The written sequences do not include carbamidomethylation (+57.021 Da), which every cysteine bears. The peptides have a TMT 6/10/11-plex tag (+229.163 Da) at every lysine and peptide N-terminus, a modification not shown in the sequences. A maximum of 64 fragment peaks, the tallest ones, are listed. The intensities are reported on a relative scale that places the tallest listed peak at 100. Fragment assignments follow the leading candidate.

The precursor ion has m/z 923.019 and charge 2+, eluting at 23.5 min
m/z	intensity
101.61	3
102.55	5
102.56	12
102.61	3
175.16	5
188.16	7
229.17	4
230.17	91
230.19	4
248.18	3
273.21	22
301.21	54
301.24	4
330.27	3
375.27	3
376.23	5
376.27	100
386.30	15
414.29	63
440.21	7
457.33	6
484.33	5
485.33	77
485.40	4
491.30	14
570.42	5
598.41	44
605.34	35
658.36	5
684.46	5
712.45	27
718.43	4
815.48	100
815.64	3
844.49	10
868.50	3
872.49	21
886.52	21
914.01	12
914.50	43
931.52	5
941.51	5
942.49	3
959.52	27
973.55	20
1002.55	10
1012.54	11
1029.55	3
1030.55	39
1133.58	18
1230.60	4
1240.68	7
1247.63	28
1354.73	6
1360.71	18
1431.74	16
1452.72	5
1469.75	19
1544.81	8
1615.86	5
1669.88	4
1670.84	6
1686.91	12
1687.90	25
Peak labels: 376.27 y1+; 491.30 y2+; 605.34 y3+; 718.43 y4+; 815.48 y5+; 886.52 y6+; 973.55 y7+; 1133.58 y8+; 1247.63 y9+; 1360.71 y10+; 1431.74 y11+; 301.21 b1+; 414.29 b2+; 485.33 b3+; 598.41 b4+; 712.45 b5+; 872.49 b6+; 959.52 b7+; 1030.55 b8+; 1240.68 b10+; 1354.73 b11+; 1469.75 b12+; 868.50 y6-H2O+; 1230.60 y9-NH3+; 941.51 b7-H2O+; 942.49 b7-NH3+; 1012.54 b8-H2O+; 1452.72 b12-NH3+; 273.21 a1+; 386.30 a2+; 457.33 a3+; 570.42 a4+; 684.46 a5+; 844.49 a6+; 931.52 a7+; 1002.55 a8+; 914.01 precursor-H2O++; 914.50 precursor-NH3++; 440.21 int PIND; 230.17 tag ion
Peptide call: ALALNCSAPINDK
Reliability: 99%
Runners-up: nothing close
Modified residues: only the fixed ones
Chemical formula: C74[13C]8H139N19[15N]2O24S
Explained intensity: 88%
From protein: E3 ubiquitin-protein ligase UHRF (UHRF1, A0A8V1AJ28)
Position in protein: 557-569
Protein's organism: Gallus gallus

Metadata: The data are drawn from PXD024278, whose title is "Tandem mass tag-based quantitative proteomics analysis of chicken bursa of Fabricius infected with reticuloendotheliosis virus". Organism(s): Gallus gallus. The sample: strain: specific-pathogen-free chicken; material: bursa of Fabricius; fraction: 5. The protease used was trypsin. Measured on Q Exactive Plus (HCD).